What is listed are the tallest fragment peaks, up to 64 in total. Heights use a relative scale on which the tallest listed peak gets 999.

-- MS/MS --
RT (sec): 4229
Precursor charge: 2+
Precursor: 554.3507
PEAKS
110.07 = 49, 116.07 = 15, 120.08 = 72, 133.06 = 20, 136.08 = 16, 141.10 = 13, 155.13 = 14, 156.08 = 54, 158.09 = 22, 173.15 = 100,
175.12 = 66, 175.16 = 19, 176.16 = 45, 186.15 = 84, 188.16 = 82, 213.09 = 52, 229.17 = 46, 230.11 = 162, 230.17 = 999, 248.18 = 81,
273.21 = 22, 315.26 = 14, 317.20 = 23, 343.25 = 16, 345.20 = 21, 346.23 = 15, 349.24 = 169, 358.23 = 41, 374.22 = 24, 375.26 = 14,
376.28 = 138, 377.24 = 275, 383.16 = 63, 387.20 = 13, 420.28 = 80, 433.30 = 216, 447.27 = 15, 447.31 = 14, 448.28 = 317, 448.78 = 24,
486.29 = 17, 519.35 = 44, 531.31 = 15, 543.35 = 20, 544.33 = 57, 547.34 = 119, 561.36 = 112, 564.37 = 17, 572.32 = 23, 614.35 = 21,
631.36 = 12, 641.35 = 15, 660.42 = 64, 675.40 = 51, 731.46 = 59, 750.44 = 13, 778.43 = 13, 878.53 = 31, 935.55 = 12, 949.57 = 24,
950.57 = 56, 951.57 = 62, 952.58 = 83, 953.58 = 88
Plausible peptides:
#1 [TMT6plex]-FAGLGGK[TMT6plex] (likely)
#2 [TMT6plex]-FALGGGK[TMT6plex] (unlikely)
Two adjacent residues could be the other way round.
Measured neutral mass: 1106.687 Da
What each peak is (best match):
- F immonium, 120.08
- whole tag, 230.17
- a1, 349.24
- y1, 376.28
- b1, 377.24
- a2, 420.28
- y2, 433.30
- b2, 448.28
- y5, 660.42
- b5, 675.40
- y6, 731.46

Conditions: Enzymatic digestion was performed using trypsin. For these measurements the instrument was Q Exactive HF and fragmentation was done by HCD.